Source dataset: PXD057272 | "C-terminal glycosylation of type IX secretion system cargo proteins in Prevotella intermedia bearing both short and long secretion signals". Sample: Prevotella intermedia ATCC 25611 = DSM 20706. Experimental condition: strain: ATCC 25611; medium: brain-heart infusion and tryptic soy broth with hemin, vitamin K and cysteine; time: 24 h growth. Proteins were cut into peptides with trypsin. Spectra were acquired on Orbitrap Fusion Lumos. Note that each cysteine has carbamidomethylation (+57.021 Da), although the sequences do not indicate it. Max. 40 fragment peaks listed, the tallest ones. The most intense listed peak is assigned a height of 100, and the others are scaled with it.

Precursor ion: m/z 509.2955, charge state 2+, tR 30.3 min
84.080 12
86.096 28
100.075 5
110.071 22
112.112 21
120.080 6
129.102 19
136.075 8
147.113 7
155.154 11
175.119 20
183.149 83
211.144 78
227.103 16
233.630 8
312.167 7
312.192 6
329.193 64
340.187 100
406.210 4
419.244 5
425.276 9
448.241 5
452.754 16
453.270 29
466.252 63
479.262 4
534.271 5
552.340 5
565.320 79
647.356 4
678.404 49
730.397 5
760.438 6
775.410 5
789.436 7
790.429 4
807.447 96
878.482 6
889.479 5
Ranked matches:
1. (+26)-LAEIVHPGR, high, 90%
Monoisotopic mass: 1016.5767 Da; Bonds covered: 7 of 8; Protein match: Ribosome-binding ATPase YchF (ychF, A0A0H5BJ51); Organism: Prevotella intermedia; Order not fixed by the main ion series: P7-G8
What each peak is:
84.080 12 unassigned
86.096 28 imm(L/I)
100.075 5 unassigned
110.071 22 imm(H)
112.112 21 a1
120.080 6 unassigned
129.102 19 unassigned
136.075 8 unassigned
147.113 7 unassigned
155.154 11 unassigned
175.119 20 y1
183.149 83 a2
211.144 78 b2
227.103 16 unassigned
233.630 8 y4++
312.167 7 y3-NH3
312.192 6 a3
329.193 64 y3
340.187 100 b3
406.210 4 unassigned
419.244 5 unassigned
425.276 9 a4
448.241 5 y4-H2O
452.754 16 unassigned
453.270 29 b4
466.252 63 y4
479.262 4 EIVH internal
534.271 5 unassigned
552.340 5 b5
565.320 79 y5
647.356 4 unassigned
678.404 49 y6
730.397 5 unassigned
760.438 6 unassigned
775.410 5 unassigned
789.436 7 y7-H2O
790.429 4 unassigned
807.447 96 y7
878.482 6 y8
889.479 5 unassigned